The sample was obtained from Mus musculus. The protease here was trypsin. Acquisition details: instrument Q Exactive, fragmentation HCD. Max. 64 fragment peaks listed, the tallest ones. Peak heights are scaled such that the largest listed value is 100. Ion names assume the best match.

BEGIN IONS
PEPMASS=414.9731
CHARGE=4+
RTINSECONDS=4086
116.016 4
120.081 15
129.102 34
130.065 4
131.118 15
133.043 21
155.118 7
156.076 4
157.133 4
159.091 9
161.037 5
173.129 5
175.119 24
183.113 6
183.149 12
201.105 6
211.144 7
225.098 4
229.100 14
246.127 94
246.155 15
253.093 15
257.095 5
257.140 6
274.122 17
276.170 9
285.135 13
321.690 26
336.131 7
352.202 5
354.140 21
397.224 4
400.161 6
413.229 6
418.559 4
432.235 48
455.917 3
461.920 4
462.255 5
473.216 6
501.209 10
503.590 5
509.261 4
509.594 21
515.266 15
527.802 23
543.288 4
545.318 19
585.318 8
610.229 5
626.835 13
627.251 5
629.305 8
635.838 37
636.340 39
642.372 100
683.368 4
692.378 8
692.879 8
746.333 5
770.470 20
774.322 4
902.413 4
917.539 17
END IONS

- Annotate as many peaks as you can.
  120.081: immonium F; 133.043: immonium C(cam); 159.091: immonium W; 175.119: y1; 183.149: PL-CO internal; 211.144: PL internal; 225.098: DH-CO internal; 246.127: a2; 246.155: y2; 253.093: DH internal; 257.140: HF-CO internal; 274.122: b2; 276.170: FK internal; 285.135: HF internal; 321.690: y5²⁺; 336.131: TDH-H2O internal; 352.202: y8³⁺; 354.140: TDH internal; 397.224: PLW internal; 400.161: DHF internal; 413.229: HFK internal; 432.235: y3; 461.920: y11³⁺; 462.255: y11³⁺ 13C; 501.209: TDHF internal; 515.266: y12³⁺; 527.802: y8²⁺; 545.318: y4; 585.318: y9²⁺; 626.835: y10-H2O²⁺; 635.838: y10²⁺; 636.340: y10²⁺ 13C; 642.372: y5; 683.368: y11-H2O²⁺; 692.378: y11²⁺; 692.879: y11²⁺ 13C; 770.470: y6; 917.539: y7

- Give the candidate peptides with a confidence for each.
  IC[Carbamidomethyl]LTDHFKPLWAR [almost certain, 99%]

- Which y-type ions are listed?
  y1, y2, y3, y4, y5, y6, y7, y8, y9, y10, y11 and y12.

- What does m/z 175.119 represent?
  Peak m/z 175.119 -> y1: the last residue (R), charge 1+.

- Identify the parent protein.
  Ubiquitin-fold modifier-conjugating enzyme 1 (Ufc1, Q9CR09), residues 115 to 127.

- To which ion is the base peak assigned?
  m/z: 642.372 | Ion: y5 | Description: the last 5 residues (PLWAR), charge 1+